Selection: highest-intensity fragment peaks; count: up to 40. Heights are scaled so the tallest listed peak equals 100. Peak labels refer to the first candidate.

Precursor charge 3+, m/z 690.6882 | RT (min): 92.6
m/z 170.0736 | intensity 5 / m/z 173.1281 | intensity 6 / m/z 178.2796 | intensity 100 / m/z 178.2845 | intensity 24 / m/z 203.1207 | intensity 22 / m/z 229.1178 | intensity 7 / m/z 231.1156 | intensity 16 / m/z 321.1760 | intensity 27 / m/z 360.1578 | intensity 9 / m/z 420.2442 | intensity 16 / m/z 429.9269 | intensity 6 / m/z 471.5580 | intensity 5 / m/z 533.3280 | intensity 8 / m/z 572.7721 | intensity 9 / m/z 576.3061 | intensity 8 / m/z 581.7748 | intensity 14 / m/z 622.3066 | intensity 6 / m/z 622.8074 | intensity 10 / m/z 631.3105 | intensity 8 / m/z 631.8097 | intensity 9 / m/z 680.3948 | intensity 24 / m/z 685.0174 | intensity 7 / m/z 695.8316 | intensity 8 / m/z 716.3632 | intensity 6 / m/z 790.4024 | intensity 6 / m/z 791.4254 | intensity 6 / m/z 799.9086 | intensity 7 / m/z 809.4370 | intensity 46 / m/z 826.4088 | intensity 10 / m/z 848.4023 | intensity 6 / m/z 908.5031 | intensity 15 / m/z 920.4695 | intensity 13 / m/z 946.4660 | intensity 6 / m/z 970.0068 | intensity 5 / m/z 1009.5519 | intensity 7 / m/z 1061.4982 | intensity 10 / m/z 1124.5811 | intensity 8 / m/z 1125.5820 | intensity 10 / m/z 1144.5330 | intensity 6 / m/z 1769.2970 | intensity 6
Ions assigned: {"321.1760": "y3", "420.2442": "y4", "533.3280": "y5", "680.3948": "y6", "809.4370": "y7", "908.5031": "y8", "1009.5519": "y9", "1124.5811": "y10", "920.4695": "y16^2", "970.0068": "y17^2", "231.1156": "b2", "360.1578": "b3", "716.3632": "b6", "946.4660": "b8", "1061.4982": "b9", "581.7748": "b10^2", "631.3105": "b11^2", "695.8316": "b12^2", "791.4254": "y7-H2O", "790.4024": "y14-H2O^2", "1144.5330": "b10-H2O", "572.7721": "b10-H2O^2", "622.3066": "b11-H2O^2", "203.1207": "a2", "685.0174": "p-NH3^3", "229.1178": "int. VE", "631.8097": "b11^2 iso1", "1125.5820": "y10 iso1"}
Interpretation: MVEIKDMVDTVEFLVSSK
Posterior probability: 99%
Mods: none | Error: +0.1 ppm | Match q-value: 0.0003 | Protein's organism: Bacillus subtilis

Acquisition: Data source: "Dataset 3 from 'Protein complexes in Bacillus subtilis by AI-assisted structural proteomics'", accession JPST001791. Sample origin: Bacillus subtilis subsp. subtilis str. 168. Recorded for this sample: strain: 168; material: cells, soluble proteome; treatment: in-cell crosslinking with DSSO; extract: crosslinked peptides enriched by cation exchange and size exclusion chromatography. Proteins were proteolysed with trypsin. Analysis was carried out on Orbitrap Fusion Lumos.